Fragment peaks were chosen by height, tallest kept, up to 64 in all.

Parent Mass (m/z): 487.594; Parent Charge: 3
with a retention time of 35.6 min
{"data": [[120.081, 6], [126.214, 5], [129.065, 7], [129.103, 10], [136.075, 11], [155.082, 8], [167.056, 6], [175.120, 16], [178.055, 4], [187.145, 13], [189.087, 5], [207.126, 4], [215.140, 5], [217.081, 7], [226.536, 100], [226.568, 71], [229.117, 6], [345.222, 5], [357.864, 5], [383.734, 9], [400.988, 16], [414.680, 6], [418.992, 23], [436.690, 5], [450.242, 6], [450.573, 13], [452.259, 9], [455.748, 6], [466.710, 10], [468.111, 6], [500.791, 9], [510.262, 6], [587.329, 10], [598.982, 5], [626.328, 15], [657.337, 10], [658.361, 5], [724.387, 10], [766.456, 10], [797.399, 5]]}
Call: TDIMPHHEVLLR 90%
Formula: C64H105N19O18S | Calculated mass: 1459.7606 Da | Share of listed intensity explained: 14% | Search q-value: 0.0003 | Measured neutral mass: 1459.760 Da | Order not fixed by the main ion series: T1-D2, I3-M4, H7-L11
Interpreted peaks:
y1+: 175.120
y6+: 766.456
y6++: 383.734
y8++: 500.791
y7++: 452.259
b2+: 217.081
a2+: 189.087

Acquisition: Organism of origin: Fomitopsis pinicola. enzyme=trypsin. MS instrument: Orbitrap Exploris 480.